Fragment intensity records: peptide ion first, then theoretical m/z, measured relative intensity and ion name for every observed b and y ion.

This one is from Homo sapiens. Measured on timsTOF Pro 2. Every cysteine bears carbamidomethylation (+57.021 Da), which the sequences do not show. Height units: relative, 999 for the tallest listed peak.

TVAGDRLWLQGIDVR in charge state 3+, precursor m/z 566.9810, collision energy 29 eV
274.187   296 <y2>; 389.214   505 <y3>; 559.320   856 <y5>; 628.367   571 <y10^2+>;
685.881   340 <y11^2+>; 687.378   351 <y6>; 749.910   999 <y13^2+>; 800.462   110 <y7>;
986.542   110 <y8>

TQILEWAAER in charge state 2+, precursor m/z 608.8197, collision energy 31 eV
230.114   740 <b2>; 343.198   178 <b3>; 446.236   392 <y4>; 632.315   266 <y5>;
761.358   999 <y6>; 874.442   451 <y7>; 987.526   185 <y8>

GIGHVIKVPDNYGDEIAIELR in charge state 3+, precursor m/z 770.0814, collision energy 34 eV
288.203   161 <y2>; 365.193   192 <b4>; 402.758   168 <b8^2+>; 417.246   273 <y3>;
464.262   410 <b5>; 508.798   161 <b10^2+>; 530.330   410 <y4>; 565.819   627 <b11^2+>;
577.346   310 <b6>; 589.806   236 <y10^2+>; 601.367   273 <y5>; 647.351   323 <b12^2+>;
675.862   999 <b13^2+>; 705.441   155 <b7>; 714.451   670 <y6>; 733.375   298 <b14^2+>;
752.868   267 <y13^2+>; 797.897   335 <b15^2+>; 802.402   130 <y14^2+>; 804.509   285 <b8>;
843.493   540 <y7>; 854.439   217 <b16^2+>; 866.449   174 <y15^2+>; 889.957   68 <b17^2+>;
922.991   211 <y16^2+>; 946.499   211 <b18^2+>; 958.520   192 <y8>; 972.525   174 <y17^2+>;
1011.021   168 <b19^2+>; 1015.542   304 <y9>; 1069.566   440 <y19^2+>; 1130.632   217 <b11>;
1178.605   261 <y10>; 1292.648   62 <y11>; 1293.695   416 <b12>

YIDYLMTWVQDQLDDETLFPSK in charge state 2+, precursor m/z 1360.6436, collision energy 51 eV
331.198   892 <y3>; 478.266   999 <y4>; 555.245   348 <b4>; 591.350   482 <y5>;
668.329   321 <b5>; 692.398   107 <y6>; 799.370   89 <b6>; 900.417   392 <b7>;
1086.496   98 <b8>; 1164.578   357 <y10>; 1313.624   268 <b10>; 1535.722   285 <y13>;
1634.791   375 <y14>

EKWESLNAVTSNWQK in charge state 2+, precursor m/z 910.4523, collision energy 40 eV
444.224   547 <b3>; 461.251   357 <y3>; 573.267   488 <b4>; 660.299   285 <b5>;
662.326   476 <y5>; 763.373   119 <y6>; 773.383   285 <b6>; 862.442   999 <y7>;
933.479   606 <y8>; 1047.522   321 <y9>; 1057.531   166 <b9>; 1376.680   131 <y12>;
1562.760   119 <y13>

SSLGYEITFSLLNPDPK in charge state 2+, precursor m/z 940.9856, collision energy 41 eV
244.166   476 <y2>; 345.177   476 <b4>; 456.245   999 <y4>; 508.240   404 <b5>;
570.288   166 <y5>; 637.283   444 <b6>; 683.372   531 <y6>; 750.367   571 <b7>;
796.456   95 <y7>; 883.488   87 <y8>; 1030.557   904 <y9>; 1085.515   190 <b10>;
1131.604   468 <y10>; 1198.599   420 <b11>; 1244.688   79 <y11>; 1311.683   190 <b12>;
1373.731   206 <y12>; 1425.726   103 <b13>; 1593.816   214 <y14>

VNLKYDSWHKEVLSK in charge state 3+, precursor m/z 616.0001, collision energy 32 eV
327.203   422 <b3>; 347.229   999 <y3>; 557.306   563 <y9^2+>; 614.820   859 <y10^2+>;
636.330   338 <b10^2+>; 696.351   324 <y11^2+>; 700.852   830 <b11^2+>; 703.435   141 <y6>;
840.494   141 <y7>; 1113.605   703 <y9>

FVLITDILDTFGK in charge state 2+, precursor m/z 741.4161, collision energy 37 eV
204.134   237 <y2>; 247.144   497 <b2>; 351.203   311 <y3>; 360.228   474 <b3>;
452.250   753 <y4>; 473.312   214 <b4>; 567.277   701 <y5>; 574.360   46 <b5>;
680.361   999 <y6>; 689.387   135 <b6>; 793.445   288 <y7>; 802.471   102 <b7>;
908.472   172 <y8>; 1009.520   664 <y9>; 1122.604   572 <y10>; 1235.688   469 <y11>

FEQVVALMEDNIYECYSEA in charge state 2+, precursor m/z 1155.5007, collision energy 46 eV
405.177   560 <b3>; 504.245   707 <b4>; 603.314   999 <b5>; 629.224   560 <y5>;
674.351   536 <b6>

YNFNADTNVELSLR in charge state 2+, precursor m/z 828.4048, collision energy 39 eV
375.235   218 <y3>; 488.319   999 <y4>; 539.225   708 <b4>; 610.262   636 <b5>;
617.362   999 <y5>; 725.289   944 <b6>; 830.473   472 <y7>; 931.521   599 <y8>;
1046.548   381 <y9>; 1117.585   236 <y10>; 1231.628   200 <y11>; 1378.696   182 <y12>